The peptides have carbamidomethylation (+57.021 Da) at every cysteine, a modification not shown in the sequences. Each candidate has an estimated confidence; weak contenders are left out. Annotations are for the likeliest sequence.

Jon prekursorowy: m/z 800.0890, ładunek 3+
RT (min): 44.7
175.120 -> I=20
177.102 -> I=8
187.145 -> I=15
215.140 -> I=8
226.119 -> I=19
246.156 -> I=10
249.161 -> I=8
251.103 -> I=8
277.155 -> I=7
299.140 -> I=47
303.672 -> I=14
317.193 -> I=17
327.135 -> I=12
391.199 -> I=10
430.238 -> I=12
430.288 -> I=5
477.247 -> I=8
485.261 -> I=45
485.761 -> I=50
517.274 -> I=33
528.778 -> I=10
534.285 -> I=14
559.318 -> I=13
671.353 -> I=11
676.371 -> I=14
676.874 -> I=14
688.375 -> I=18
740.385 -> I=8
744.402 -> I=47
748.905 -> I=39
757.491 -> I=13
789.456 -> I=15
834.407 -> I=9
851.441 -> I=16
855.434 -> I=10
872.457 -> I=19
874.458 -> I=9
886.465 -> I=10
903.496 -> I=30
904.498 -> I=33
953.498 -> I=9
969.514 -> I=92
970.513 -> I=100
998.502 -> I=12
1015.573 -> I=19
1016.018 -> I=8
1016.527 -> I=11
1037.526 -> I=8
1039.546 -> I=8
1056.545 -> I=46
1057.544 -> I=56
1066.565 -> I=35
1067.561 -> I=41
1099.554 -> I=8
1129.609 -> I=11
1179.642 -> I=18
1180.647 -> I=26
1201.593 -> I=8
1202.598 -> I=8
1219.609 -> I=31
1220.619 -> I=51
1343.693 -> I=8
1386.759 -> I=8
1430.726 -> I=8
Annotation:
- y1, 175.120
- y2, 246.156
- y3, 317.193
- internal-YLN, 391.199
- y9^2+, 485.261
- y9^2+ 13C, 485.761
- y10^2+, 528.778
- y5, 559.318
- b6, 676.371
- y7, 744.402
- b7, 789.456
- y8-NH3, 855.434
- y8, 872.457
- b8-NH3, 886.465
- b8, 903.496
- b8 13C, 904.498
- y9, 969.514
- y9 13C, 970.513
- y10, 1056.545
- y10 13C, 1057.544
- b9, 1066.565
- b9 13C, 1067.561
- b10, 1179.642
- y11-H2O, 1201.593
- y11-H2O 13C, 1202.598
- y11, 1219.609
Rank 1: KLAEAYLNYLYSPQGQEIAAR - almost certain, 99%
Chemical formula: C109H168N28O33; Monoisotopic mass: 2397.2329 Da; Bond coverage: 13 of 20; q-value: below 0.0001; Neutral mass: 2397.245 Da; Order not fixed by the main ion series: K1-Y6, G15-Q16, E17-I18

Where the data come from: Sample source (organism): Burkholderia sp. H5.7(2011). Conditions of this sample: strain: SRS-46; genome: SAMN08567954; material: cells; treatment: uranyl nitrate; dose: 1000 µM uranium; time: 1 day; medium: 4 M medium with 0.04% yeast extract. Peptides were generated by digestion with trypsin. Note that the instrument was Q Exactive.